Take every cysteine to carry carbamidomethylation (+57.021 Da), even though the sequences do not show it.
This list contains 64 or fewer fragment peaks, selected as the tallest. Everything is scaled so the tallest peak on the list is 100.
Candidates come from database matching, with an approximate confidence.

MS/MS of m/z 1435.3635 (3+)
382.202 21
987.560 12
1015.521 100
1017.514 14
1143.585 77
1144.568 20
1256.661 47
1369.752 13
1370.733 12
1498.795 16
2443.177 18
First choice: TTDVTGVVTLPEGTEMVMPGDNTEMTVELIQPIAMEEGLR
Assignment confidence: low
Precursor neutral mass: 4303.069 Da
Fragment ions: {"y9": 1015.521, "y10": 1143.585, "y11": 1256.661, "y12": 1369.752, "y13": 1498.795, "y22": 2443.177}

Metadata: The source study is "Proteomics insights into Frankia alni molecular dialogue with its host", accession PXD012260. The sample analysed here came from Frankia alni ACN14a. Sample details: strain: ACN14a. Proteins were subjected to digestion with trypsin. Measurements were performed with Q Exactive as the instrument.